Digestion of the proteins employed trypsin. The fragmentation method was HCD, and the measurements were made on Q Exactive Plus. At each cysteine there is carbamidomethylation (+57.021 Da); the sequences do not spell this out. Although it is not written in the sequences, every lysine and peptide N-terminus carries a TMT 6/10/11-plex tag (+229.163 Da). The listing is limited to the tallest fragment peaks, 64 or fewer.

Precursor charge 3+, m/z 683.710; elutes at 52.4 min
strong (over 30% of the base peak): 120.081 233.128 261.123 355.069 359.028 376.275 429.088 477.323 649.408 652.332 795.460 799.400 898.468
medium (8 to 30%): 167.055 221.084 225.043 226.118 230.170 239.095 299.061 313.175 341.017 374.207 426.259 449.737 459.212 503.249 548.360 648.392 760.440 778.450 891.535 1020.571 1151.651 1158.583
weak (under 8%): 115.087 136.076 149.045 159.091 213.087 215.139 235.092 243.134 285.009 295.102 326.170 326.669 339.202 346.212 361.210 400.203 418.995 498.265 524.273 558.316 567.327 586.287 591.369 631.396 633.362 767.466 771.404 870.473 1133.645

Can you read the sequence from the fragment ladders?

For precursor m/z 683.710 and charge 3+: neutral mass 2048.108 Da.

The y series is read from the C-terminus and starts from water plus a proton (19.018):
y1 376.275: +357.257 = K(+229.16)
y2 477.323: +101.048 = T
y3 548.360: +71.037 = A
y4 649.408: +101.048 = T
y5 778.450: +129.042 = E
y6 891.535: +113.085 = L/I
y8 1151.651: +260.116 = possibly L/I + M(+15.99), or P + Y (order not shown)
Intact peptide (MH+) less the final y ion: 897.46 = a stretch that the mass alone does not identify

Start at 1.007 (a proton) and follow the b series from the N-terminus:
b1 361.210: +360.203 = M with the terminal +229.16
b2 524.273: +163.063 = Y
b3 652.332: +128.059 = Q
b4 799.400: +147.068 = F
b5 898.468: +99.068 = V
b7 1158.583: +260.115 = possibly L/I + M(+15.99), or P + Y (order not shown)

So far the sequence reads MYQFV<260.115>LETATK, with masses in place of the unread parts. Mass does not tell L from I, so L stands for either.

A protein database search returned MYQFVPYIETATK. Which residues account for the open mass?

PY accounts for the 260.115 gap (calc. 260.116).
Whole peptide: calculated 2048.106 Da, measured 2048.108.

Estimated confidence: 0.99
Interpreted peaks:
m/z 120.081: immonium F
m/z 136.076: immonium Y
m/z 230.170: tag ion
m/z 361.210: b1
m/z 374.207: int. PYI
m/z 376.275: y1
m/z 477.323: y2
m/z 503.249: int. PYIE
m/z 524.273: b2
m/z 548.360: y3
m/z 567.327: y8-H2O++
m/z 631.396: y4-H2O
m/z 649.408: y4
m/z 652.332: b3
m/z 760.440: y5-H2O
m/z 771.404: a4
m/z 778.450: y5
m/z 799.400: b4
m/z 870.473: a5
m/z 891.535: y6
m/z 898.468: b5
m/z 1133.645: y8-H2O
m/z 1151.651: y8
m/z 1158.583: b7